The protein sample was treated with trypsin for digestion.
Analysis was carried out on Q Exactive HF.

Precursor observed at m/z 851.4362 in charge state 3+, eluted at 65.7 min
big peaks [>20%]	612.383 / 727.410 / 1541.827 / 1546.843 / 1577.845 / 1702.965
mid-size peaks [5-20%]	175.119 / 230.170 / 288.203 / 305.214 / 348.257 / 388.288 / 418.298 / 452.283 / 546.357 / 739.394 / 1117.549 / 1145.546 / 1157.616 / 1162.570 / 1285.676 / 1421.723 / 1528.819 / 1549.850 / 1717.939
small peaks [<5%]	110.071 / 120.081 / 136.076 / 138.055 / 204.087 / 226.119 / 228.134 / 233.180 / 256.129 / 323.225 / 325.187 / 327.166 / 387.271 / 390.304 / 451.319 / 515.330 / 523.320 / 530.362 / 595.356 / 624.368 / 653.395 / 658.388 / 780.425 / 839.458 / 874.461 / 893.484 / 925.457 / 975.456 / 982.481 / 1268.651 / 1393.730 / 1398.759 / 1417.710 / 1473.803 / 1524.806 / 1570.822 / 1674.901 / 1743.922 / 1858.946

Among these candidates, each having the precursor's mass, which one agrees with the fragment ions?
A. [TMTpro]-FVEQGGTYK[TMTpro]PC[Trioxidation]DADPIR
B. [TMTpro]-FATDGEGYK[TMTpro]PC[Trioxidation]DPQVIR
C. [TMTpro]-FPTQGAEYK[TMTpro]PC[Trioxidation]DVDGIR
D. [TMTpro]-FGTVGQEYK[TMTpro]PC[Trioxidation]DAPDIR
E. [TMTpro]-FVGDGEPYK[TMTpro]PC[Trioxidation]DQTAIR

Choice B, [TMTpro]-FATDGEGYK[TMTpro]PC[Trioxidation]DPQVIR.

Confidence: 0.90
Matched peaks: 175.119 [y1], 288.203 [y2], 387.271 [y3], 515.330 [y4], 612.383 [y5], 727.410 [y6], 975.456 [y8], 1570.822 [y10], 452.283 [b1], 523.320 [b2], 624.368 [b3], 739.394 [b4], 925.457 [b6], 982.481 [b7], 1145.546 [b8], 1577.845 [b9], 1674.901 [b10], 595.356 [y5-17], 780.425 [b9-18(2+)], 1117.549 [a8], 1549.850 [a9], 226.119 [int(PQ)], 228.134 [int(QV)], 325.187 [int(PQV)], 530.362 [int(K[TMTpro]P)], 653.395 [int(GYK[TMTpro])], 120.081 [immonium F], 136.076 [immonium Y], 305.214 [whole tag]